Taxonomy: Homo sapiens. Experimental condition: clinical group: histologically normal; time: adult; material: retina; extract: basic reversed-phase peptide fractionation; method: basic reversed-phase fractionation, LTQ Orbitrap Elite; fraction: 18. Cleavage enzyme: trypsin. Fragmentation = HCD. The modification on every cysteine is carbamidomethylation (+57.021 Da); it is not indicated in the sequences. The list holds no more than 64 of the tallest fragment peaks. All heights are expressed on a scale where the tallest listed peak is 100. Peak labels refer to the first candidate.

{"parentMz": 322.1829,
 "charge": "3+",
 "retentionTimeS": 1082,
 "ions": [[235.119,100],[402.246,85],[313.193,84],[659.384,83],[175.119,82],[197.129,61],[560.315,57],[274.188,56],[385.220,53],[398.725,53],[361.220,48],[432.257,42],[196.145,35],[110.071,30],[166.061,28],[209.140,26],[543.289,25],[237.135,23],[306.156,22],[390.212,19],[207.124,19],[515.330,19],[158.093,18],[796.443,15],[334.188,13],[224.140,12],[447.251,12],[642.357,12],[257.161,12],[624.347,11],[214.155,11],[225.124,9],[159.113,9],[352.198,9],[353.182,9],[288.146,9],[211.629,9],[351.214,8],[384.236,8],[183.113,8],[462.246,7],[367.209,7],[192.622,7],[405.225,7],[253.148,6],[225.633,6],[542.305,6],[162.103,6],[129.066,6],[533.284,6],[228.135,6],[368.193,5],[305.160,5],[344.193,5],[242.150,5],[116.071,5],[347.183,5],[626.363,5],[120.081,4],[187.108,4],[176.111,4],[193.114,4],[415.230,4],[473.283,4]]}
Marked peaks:
  175.119 y1
  274.188 y2
  361.220 y3
  432.257 y4
  560.315 y5
  659.384 y6
  796.443 y7
  398.725 y7++
  447.251 y8++
  306.156 b3
  405.225 b4
  533.284 b5
  158.093 y1-NH3
  257.161 y2-NH3
  344.193 y3-NH3
  415.230 y4-NH3
  542.305 y5-H2O
  543.289 y5-NH3
  642.357 y6-NH3
  390.212 y7-NH3++
  288.146 b3-H2O
  159.113 int SV-CO
  187.108 int SV
  207.124 int PH-CO
  209.140 int HV-CO
  228.135 int VQ
  235.119 int PH
  237.135 int HV
  334.188 int PHV
  462.246 int PHVQ
  110.071 imm(H)
Call: APHVQASVR
Probability: 0.99
Other possibilities: none
Mods: none
Theoretical neutral mass: 963.5250 Da
Precursor error: +1.9 ppm
Matched intensity: 61%
Backbone bonds with an ion: 8 of 8
Source protein: Protein FAM8A1 (FAM8A1, Q9UBU6)
Taxon: Homo sapiens
Measured neutral mass: 963.527 Da